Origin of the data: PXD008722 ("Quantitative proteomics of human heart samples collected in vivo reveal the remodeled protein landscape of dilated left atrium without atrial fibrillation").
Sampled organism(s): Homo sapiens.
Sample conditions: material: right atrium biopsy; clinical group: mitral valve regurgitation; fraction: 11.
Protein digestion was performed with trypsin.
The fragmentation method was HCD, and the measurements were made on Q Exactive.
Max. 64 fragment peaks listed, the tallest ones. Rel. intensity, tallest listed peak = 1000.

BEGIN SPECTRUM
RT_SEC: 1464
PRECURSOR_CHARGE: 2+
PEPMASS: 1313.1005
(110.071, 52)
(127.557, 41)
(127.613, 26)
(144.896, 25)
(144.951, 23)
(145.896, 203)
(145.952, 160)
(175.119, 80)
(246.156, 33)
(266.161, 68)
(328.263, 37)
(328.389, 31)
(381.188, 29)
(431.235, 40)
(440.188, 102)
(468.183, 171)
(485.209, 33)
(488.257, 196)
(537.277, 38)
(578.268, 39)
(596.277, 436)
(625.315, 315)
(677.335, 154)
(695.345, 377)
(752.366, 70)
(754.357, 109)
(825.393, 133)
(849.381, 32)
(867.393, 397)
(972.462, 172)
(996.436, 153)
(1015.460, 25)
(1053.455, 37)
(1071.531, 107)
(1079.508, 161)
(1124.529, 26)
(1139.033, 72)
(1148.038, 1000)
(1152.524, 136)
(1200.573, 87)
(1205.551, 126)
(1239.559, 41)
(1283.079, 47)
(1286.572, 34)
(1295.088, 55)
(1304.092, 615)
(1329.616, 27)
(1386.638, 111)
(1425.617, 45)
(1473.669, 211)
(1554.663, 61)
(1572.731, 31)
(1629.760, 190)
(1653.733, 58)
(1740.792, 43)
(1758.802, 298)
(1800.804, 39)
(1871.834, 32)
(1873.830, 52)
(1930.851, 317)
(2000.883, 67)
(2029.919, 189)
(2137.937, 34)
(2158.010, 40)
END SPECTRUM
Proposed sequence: SQDHKVGDEGVSGEEVFAEHGGQAR [high]
Mods: none
Monoisotopic mass: 2624.1851 Da
Intensity explained: 91%
Bond coverage: 22 of 24
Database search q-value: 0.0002
Protein match: Sarcoplasmic reticulum histidine-rich calcium-binding protein (HRC, P23327)
Position in protein: 108-132
Species: Homo sapiens
Residues whose order the peaks leave open: S1-Q2, G22-Q23
Annotation:
  110.071 immonium H
  175.119 y1
  246.156 y2
  266.161 internal HK
  381.188 internal DHK
  431.235 y4
  440.188 a4
  468.183 b4
  485.209 internal FAEH
  488.257 y5
  578.268 b5-H2O
  596.277 b5
  625.315 y6
  677.335 b6-H2O
  695.345 b6
  752.366 b7
  754.357 y7
  825.393 y8
  849.381 b8-H2O
  867.393 b8
  972.462 y9
  996.436 b9
  1015.460 y20++
  1053.455 b10
  1071.531 y10
  1079.508 y21++
  1124.529 a11
  1139.033 y22-H2O++
  1148.038 y22++
  1152.524 b11
  1200.573 y11
  1205.551 y23++
  1239.559 b12
  1304.092 p-H2O++
  1329.616 y12
  1386.638 y13
  1425.617 b14
  1473.669 y14
  1554.663 b15
  1572.731 y15
  1629.760 y16
  1653.733 b16
  1740.792 y17-H2O
  1758.802 y17
  1800.804 b17
  1871.834 b18
  1873.830 y18
  1930.851 y19
  2000.883 b19
  2029.919 y20
  2137.937 b20
  2158.010 y21